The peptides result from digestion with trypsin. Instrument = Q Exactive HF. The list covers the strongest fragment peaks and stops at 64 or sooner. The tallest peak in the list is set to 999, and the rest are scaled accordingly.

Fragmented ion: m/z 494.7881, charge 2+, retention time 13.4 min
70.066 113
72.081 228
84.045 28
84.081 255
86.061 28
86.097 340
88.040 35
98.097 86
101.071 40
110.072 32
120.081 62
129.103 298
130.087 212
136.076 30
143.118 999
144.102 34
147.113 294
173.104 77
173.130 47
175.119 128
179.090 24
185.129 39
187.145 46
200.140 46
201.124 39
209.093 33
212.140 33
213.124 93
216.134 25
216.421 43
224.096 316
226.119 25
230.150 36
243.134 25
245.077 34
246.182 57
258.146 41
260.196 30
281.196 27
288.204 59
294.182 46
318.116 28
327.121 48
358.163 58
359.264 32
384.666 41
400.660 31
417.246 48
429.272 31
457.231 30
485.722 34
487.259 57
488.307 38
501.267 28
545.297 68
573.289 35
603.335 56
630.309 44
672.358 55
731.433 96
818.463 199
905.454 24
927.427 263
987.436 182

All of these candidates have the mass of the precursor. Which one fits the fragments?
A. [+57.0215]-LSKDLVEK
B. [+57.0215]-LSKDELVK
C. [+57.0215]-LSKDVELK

B, that is, [+57.0215]-LSKDELVK.

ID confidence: 0.85
Fragment matches:
  72.081 V immonium
  84.045 E-H2O immonium
  84.081 K-NH3 immonium
  86.097 L/I immonium
  88.040 D immonium
  129.103 y1-H2O
  130.087 y1-NH3
  143.118 a1
  147.113 y1
  216.134 int(SK)
  230.150 a2
  243.134 int(EL)
  245.077 int(DE)
  246.182 y2
  258.146 b2
  358.163 int(DEL)
  359.264 y3
  457.231 int(DELV)
  488.307 y4
  501.267 b4
  603.335 y5
  630.309 b5
  731.433 y6
  818.463 y7